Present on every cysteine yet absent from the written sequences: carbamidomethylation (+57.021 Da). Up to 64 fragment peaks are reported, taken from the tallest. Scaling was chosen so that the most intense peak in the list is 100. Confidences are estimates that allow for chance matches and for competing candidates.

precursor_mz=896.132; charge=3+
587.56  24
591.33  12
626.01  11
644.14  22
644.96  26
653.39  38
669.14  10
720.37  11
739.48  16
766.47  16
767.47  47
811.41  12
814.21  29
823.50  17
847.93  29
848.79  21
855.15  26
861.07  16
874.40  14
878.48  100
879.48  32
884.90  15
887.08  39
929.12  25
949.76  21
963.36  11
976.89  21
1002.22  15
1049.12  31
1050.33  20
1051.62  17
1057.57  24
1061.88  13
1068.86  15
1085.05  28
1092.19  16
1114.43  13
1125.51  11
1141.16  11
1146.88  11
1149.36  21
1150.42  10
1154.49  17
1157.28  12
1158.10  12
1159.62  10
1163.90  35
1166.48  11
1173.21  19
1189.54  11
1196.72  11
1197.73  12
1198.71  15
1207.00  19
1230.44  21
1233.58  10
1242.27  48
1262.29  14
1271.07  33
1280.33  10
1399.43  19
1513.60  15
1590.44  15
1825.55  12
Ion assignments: 587.56 y11(2+); 929.12 y17(2+); 1158.10 y21(2+); 1207.00 b22(2+); 1242.27 b23(2+) +A; 1271.07 b24(2+) +G; 1233.58 b23-H2O(2+)
Sequence: AATELNTELQKAENPVEQFNAIAGK
Match probability: 99%
Alternatives: none close
Modified residues: none; Molecular formula: C116H188N32O41; Matched intensity: 13%; Backbone bonds with an ion: 6 of 24; Protein match: Uncharacterized protein (Amuc_1599, B2ULN2); Position in protein: 429-453; Protein's organism: Akkermansia muciniphila; Order not shown by the fragments: A1-E4, L5-E8, L9-N14, P15-I22

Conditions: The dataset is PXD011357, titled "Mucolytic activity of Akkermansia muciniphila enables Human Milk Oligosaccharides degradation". The sample under study is from Akkermansia muciniphila ATCC BAA-835. Sample conditions: strain: Muc T (ATCC BAA-835); material: cells; genotype: wild type; medium: basal medium with 0.5% purified mucin; time: 15 h. The digesting enzyme was trypsin. Instrument: LTQ Orbitrap (fragmentation by CID). Fragment m/z values are accurate only to about 0.5.